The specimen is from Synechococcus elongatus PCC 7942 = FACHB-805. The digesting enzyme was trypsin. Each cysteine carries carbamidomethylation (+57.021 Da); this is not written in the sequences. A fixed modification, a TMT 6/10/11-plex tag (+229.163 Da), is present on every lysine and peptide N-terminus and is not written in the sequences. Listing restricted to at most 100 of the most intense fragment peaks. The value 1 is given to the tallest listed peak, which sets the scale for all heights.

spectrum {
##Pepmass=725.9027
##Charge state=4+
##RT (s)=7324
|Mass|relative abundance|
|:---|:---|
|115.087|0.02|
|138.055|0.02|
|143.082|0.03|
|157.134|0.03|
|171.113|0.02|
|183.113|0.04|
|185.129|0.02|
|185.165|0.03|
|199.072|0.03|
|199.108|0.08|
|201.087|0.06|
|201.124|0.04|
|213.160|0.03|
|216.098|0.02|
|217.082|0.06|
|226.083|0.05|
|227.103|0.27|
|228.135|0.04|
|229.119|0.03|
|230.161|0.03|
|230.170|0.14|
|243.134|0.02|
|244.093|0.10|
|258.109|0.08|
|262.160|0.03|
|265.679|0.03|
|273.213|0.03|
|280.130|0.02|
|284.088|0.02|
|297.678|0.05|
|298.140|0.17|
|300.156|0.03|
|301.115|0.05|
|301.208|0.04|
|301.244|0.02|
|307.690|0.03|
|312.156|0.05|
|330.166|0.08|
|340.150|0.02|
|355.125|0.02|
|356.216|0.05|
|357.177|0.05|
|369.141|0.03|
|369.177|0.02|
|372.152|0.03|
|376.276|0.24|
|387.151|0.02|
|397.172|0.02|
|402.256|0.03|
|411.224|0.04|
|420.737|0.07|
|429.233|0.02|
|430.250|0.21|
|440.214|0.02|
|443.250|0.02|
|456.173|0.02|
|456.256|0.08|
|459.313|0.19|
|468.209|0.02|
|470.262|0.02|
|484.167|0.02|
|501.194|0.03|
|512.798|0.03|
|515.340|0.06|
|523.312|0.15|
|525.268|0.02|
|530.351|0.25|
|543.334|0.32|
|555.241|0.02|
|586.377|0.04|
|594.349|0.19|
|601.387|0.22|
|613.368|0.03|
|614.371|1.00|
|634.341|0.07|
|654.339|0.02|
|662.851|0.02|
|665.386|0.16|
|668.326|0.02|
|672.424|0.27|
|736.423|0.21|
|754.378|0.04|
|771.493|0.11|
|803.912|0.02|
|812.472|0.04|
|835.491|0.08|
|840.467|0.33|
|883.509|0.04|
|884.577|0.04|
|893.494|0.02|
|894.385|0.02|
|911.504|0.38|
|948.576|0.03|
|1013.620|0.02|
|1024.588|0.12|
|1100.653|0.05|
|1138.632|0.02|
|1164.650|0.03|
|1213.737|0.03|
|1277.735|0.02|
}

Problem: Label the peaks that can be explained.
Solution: 376.276 (y1 +K) | 523.312 (y2 +M(ox)) | 262.160 (y2^2+) | 594.349 (y3 +A) | 297.678 (y3^2+) | 665.386 (y4 +A) | 736.423 (y5 +A) | 835.491 (y6 +V) | 948.576 (y7 +L) | 1164.650 (y9 +SE) | 1277.735 (y10 +L) | 301.208 (b1 +A) | 430.250 (b2 +E) | 543.334 (b3 +I) | 614.371 (b4 +A) | 840.467 (b6 +PE) | 911.504 (b7 +A) | 1024.588 (b8 +L) | 1138.632 (b9 +N) | 459.313 (y2-CH4SO) | 230.161 (y2-CH4SO^2+) | 530.351 (y3-CH4SO) | 265.679 (y3-CH4SO^2+) | 601.387 (y4-CH4SO) | 672.424 (y5-CH4SO) | 771.493 (y6-CH4SO) | 884.577 (y7-CH4SO) | 1013.620 (y8-CH4SO) | 1100.653 (y9-CH4SO) | 1213.737 (y10-CH4SO) | 893.494 (b7-H2O) | 273.213 (a1) | 402.256 (a2) | 515.340 (a3) | 586.377 (a4) | 812.472 (a6) | 883.509 (a7) | 115.087 (internal AA-CO) | 143.082 (internal AA) | 157.134 (internal IA-CO) | 171.113 (internal VA) | 183.113 (internal LS-H2O) | 185.129 (internal IA) | 185.165 (internal VL-CO) | 199.072 (internal SE-H2O) | 199.108 (internal PE-CO) | 201.087 (internal EA) | 201.124 (internal LS) | 213.160 (internal VL) | 216.098 (internal NE-CO) | 217.082 (internal SE) | 226.083 (internal NE-H2O) | 227.103 (internal PE) | 228.135 (internal LN) | 229.119 (internal EV) | 243.134 (internal EI) | 244.093 (internal NE) | 258.109 (internal EGA) | 280.130 (internal APE-H2O) | 298.140 (internal APE) | 300.156 (internal AEV) | 301.115 (internal NEG) | 312.156 (internal LSE-H2O) | 330.166 (internal LSE) | 357.177 (internal LNE) | 369.177 (internal APEA) | 372.152 (internal NEGA) | 387.151 (internal EGAE) | 411.224 (internal EIAP) | 429.233 (internal EVLS) | 443.250 (internal LSEL) | 525.268 (internal PEALN) | 230.170 (whole tag)

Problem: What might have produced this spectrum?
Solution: AEIAPEALNEGAEVLSELVAAAM(ox)K, 99%

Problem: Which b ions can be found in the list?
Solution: b1, b2, b3, b4, b6, b7, b8 and b9.

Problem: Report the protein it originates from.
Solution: Nucleoid-associated protein Synpcc7942_0464 (Synpcc7942_0464, Q8GMT0), residues 64 to 87.

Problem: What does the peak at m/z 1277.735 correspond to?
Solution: m/z 1277.735 is due to y10, that is, the last 10 residues (LSELVAAAMK), charge 1+.

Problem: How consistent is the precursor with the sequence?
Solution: Since the calculated m/z is 725.8977, the error works out to +6.8 ppm.